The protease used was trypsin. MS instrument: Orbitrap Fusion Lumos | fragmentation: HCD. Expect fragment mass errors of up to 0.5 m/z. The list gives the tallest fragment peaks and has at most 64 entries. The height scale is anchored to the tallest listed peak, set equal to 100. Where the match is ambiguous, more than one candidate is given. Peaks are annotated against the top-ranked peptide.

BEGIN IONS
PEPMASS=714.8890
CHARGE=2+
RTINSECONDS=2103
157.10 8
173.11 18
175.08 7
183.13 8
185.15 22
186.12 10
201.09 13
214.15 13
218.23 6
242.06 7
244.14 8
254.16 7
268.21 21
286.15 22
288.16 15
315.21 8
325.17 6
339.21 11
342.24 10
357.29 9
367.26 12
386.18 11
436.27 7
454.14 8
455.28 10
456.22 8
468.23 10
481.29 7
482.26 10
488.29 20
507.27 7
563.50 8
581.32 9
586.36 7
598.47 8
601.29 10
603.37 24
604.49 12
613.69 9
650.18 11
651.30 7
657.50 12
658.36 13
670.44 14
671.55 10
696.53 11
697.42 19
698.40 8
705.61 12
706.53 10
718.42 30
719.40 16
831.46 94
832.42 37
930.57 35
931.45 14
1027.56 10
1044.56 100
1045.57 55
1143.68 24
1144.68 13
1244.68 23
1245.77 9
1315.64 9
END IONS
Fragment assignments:
y9	1044.56
y7	831.46
y9 M+1	1045.57
y7 M+1	832.42
y8	930.57
y6	718.42
y10	1143.68
y5	603.37
y11	1244.68
b3	286.15
b2	185.15
b3-H2O	268.21
y4	488.29
y6 M+1	719.40
y2	288.16
y8 M+1	931.45
y12++	658.36
y10 M+1	1144.68
y5 M+1	604.49
b4-H2O	367.26
y9-NH3	1027.56
b5-NH3	482.26
y11 M+1	1245.77
a4	357.29
b6-NH3	581.32
y12	1315.64
b6	598.47
y10-H2O++	563.50
y1-H2O or a2	157.10
y5-NH3	586.36
b5-H2O	481.29
y1	175.08
Peptide call: IATVNVLDDAEIR
Posterior probability: 99%
PTMs: none
Formula: C61H105N17O22
Calculated monoisotopic mass: 1427.7620 Da
Mass error: +1.0 ppm
Explained intensity: 69%
Bonds covered: 11 of 12
Measured neutral mass: 1427.763 Da
Order taken from the database: A10-E11